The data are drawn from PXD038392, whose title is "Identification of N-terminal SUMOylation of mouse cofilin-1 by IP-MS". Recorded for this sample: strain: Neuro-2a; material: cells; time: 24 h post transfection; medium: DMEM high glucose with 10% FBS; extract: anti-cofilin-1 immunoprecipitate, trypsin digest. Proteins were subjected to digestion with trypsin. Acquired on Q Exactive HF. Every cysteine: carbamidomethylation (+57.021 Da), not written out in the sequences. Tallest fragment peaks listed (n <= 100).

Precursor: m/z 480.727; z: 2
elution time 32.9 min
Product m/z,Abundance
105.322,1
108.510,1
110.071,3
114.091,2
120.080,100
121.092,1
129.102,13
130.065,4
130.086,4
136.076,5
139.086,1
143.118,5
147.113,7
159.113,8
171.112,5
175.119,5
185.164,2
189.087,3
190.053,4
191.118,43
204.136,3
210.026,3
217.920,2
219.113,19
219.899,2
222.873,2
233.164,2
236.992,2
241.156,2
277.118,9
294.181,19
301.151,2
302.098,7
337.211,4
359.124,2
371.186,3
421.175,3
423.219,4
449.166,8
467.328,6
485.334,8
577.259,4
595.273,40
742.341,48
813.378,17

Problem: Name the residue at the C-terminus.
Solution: Lysine [K].

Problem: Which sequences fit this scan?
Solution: FAFN(+0.98)GEFK
Match confidence: probable, 95%

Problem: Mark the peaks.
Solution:
| m/z | ion |
|---|---|
| 120.080 | imm F |
| 129.102 | y1-18 |
| 130.086 | y1-17 |
| 147.113 | y1 |
| 191.118 | a2 |
| 219.113 | b2 |
| 277.118 | int. EF |
| 294.181 | y2 |
| 302.098 | int. N(+0.98)GE |
| 423.219 | y3 |
| 449.166 | int. FN(+0.98)GE |
| 577.259 | y5-18 |
| 595.273 | y5 |
| 742.341 | y6 |
| 813.378 | y7 |

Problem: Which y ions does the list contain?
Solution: y1, y2, y3, y5, y6 and y7.